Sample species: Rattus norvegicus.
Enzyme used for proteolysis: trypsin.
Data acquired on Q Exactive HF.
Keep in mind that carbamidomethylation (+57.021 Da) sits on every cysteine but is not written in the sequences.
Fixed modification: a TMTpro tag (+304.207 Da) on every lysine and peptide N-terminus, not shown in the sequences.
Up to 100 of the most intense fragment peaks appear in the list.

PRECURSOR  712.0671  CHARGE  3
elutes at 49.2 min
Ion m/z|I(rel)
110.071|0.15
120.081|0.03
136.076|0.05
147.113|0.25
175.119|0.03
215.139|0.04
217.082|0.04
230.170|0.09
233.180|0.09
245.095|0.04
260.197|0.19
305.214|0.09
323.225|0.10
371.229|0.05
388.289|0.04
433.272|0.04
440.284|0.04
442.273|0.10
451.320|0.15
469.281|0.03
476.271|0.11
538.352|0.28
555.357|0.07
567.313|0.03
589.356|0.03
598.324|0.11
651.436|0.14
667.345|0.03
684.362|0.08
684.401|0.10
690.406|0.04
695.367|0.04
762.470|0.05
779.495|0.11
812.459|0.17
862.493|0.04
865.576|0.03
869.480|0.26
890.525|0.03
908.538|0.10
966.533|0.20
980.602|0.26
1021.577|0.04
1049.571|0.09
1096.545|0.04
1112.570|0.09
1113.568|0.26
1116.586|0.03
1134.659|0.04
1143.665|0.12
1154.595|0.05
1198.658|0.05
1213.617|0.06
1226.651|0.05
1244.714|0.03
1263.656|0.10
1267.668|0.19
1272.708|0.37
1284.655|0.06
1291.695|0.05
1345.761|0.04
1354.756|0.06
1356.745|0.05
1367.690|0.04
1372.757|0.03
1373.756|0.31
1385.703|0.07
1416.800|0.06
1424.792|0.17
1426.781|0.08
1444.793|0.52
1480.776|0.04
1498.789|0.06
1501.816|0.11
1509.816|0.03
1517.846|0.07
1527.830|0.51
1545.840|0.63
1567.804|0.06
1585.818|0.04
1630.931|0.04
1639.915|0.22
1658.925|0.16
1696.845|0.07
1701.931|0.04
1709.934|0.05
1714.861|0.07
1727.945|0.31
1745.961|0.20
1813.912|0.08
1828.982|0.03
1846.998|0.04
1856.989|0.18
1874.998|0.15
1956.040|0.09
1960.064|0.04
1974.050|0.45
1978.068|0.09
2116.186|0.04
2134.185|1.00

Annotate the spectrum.
451.320 = y1 +K, 538.352 = y2 +S, 651.436 = y3 +L, 779.495 = y4 +Q, 908.538 = y5 +E, 442.273 = b1 +H, 555.357 = b2 +L, 684.401 = b3 +E, 812.459 = b4 +Q, 869.480 = b5 +G, 966.533 = b6 +P, 1113.568 = b7 +M[Oxidation], 1226.651 = b8 +I, 762.470 = y4-NH3, 890.525 = y5-H2O, 1049.571 = b7-CH4SO, 1096.545 = b7-NH3, 1291.695 = b9-CH4SO, 1198.658 = a8, 2134.185 = prec, 110.071 = H immonium, 305.214 = cleaved tag

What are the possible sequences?
HLEQGPM[Oxidation]IEQLSK
Confidence in the match: 99%

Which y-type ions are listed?
y1, y2, y3, y4 and y5.